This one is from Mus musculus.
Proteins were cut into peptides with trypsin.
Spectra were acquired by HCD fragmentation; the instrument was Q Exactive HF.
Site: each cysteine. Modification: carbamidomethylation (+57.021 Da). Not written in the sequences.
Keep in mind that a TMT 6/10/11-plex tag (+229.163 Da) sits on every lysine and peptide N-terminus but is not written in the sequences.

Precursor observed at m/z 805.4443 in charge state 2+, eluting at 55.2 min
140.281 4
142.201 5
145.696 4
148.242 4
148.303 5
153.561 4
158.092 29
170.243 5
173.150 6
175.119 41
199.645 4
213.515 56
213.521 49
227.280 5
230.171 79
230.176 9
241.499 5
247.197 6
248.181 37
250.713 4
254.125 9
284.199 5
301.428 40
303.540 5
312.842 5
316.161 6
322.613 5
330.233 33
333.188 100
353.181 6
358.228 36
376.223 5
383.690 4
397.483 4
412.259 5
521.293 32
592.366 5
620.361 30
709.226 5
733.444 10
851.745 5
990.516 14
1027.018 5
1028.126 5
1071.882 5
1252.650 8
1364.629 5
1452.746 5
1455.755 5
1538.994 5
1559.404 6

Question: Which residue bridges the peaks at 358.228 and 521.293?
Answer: Gap 163.065: tyrosine (Y), residue mass 163.063.

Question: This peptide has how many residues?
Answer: The peptide has 13 residues.

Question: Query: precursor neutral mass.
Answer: Neutral mass: 1608.874 Da; formula: (m/z − 1.00728) × 2.

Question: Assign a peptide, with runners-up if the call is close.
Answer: QYVLAVTASDGTR (very strong)

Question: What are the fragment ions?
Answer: 158.09 y1-NH3, 175.12 y1, 230.17 whole tag, 284.20 internal VLA, 316.16 y3-NH3, 330.23 a1, 333.19 y3, 358.23 b1, 376.22 internal YVL, 521.29 b2, 592.37 a3, 620.36 b3, 733.44 b4, 990.52 y10, 1252.65 y12

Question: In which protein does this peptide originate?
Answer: Cadherin EGF LAG seven-pass G-type receptor 1 (Celsr1, O35161), residues 772 to 784; the same sequence is also encoded elsewhere (other genes: 1).

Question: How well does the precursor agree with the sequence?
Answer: With a calculated m/z of 805.4410, the error comes to +4.1 ppm.